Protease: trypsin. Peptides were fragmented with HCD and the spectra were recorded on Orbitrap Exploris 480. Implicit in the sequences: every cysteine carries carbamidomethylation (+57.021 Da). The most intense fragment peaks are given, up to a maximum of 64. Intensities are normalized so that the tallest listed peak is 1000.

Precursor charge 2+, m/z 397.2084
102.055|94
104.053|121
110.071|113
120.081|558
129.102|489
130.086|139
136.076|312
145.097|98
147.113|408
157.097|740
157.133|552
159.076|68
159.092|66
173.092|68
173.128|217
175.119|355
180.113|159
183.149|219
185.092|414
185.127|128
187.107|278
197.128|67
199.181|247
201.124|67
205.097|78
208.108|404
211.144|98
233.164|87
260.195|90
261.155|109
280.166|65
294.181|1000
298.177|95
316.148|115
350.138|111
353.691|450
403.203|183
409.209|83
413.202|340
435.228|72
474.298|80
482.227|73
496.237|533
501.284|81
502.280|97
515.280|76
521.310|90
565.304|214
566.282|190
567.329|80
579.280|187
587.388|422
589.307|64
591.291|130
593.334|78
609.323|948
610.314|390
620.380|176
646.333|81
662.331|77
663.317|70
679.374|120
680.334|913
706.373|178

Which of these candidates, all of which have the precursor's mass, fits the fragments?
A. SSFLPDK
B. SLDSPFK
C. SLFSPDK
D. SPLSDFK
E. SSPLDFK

D
b and y ions with a match: 4 for A, 6 for B, 5 for C, 9 for D and 5 for E.

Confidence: high
Ion assignments: 294.181 [y2]; 609.323 [y5]; 157.097 [a2]; 120.081 [imm(F)]; 496.237 [y4]; 129.102 [y1-H2O]; 353.691 [y6++]; 185.092 [b2]; 147.113 [y1]; 413.202 [PLSD internal]; 706.373 [y6]; 130.086 [y1-NH3]; 316.148 [LSD internal]; 298.177 [b3]; 409.209 [y3]; 482.227 [b5-H2O]; 280.166 [b3-H2O]